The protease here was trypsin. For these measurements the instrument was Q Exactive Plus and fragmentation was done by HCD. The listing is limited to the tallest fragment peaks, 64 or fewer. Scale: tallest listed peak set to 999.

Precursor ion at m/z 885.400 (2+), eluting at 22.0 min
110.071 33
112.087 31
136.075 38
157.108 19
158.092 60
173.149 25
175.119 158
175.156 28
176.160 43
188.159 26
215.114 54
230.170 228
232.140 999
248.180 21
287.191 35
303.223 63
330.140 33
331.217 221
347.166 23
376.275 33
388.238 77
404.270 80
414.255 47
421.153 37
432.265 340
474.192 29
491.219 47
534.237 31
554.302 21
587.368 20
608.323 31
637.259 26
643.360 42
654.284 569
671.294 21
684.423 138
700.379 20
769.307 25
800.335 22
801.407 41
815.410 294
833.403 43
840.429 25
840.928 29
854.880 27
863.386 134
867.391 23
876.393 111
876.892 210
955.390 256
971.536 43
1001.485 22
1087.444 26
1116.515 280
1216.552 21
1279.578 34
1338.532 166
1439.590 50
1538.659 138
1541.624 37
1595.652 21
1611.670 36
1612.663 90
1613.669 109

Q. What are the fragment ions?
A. 175.119 y1; 232.140 y2; 347.166 y3; 491.219 y5; 654.284 y6; 769.307 y7; 955.390 y8; 1338.532 y12; 1439.590 y13; 331.217 b1; 432.265 b2; 643.360 b4; 700.379 b5; 815.410 b6; 1001.485 b7; 1116.515 b8; 1279.578 b9; 1538.659 b12; 157.108 y1-H2O; 158.092 y1-NH3; 215.114 y2-NH3; 330.140 y3-NH3; 474.192 y5-NH3; 637.259 y6-NH3; 414.255 b2-H2O; 303.223 a1; 404.270 a2; 876.393 p-H2O++; 876.892 p-NH3++; 112.087 immonium R-NH3; 136.075 immonium Y; 230.170 whole tag

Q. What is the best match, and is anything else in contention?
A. [TMT6plex]-TTPNGDWDYGSDGR
Confidence in the match: 99%

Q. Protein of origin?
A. Flagellar hook protein FlgE (DQK91_02065, A0A6P1ZQF5), residues 385 to 398.

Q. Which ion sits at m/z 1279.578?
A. The ion observed at m/z 1279.578 is b9. It represents the first 9 residues (TTPNGDWDY), charge 1+.

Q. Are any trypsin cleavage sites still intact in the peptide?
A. Count: 0.